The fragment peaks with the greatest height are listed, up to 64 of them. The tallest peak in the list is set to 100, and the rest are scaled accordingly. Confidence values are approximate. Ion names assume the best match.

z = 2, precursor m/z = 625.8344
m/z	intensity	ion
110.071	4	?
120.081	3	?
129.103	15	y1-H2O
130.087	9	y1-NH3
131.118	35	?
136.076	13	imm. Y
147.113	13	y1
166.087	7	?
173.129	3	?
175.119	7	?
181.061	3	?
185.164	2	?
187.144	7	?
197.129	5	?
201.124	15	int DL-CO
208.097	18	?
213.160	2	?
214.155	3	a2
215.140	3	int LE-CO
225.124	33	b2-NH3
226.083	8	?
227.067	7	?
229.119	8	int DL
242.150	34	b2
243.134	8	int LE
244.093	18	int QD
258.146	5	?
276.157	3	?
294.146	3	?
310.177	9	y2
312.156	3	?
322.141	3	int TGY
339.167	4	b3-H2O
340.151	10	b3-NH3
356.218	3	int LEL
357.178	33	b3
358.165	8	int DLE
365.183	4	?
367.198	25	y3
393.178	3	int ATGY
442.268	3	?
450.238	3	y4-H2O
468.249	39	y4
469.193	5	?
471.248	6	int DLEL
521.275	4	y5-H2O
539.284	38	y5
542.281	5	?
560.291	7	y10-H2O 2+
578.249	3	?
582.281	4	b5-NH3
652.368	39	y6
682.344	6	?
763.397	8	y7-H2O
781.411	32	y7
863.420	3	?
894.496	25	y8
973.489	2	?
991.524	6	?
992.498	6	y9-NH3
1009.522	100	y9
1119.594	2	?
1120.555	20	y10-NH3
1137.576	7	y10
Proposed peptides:
1) IQDLELATGYK | very strong
Elemental formula: C56H91N13O19
Precursor mass error: -0.9 ppm
Intensity explained: 79%
Cleavages seen: 10 of 10
Species: Homo sapiens
Measured neutral mass: 1249.654 Da

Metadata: Sample source (organism): Homo sapiens. Fragmented by HCD.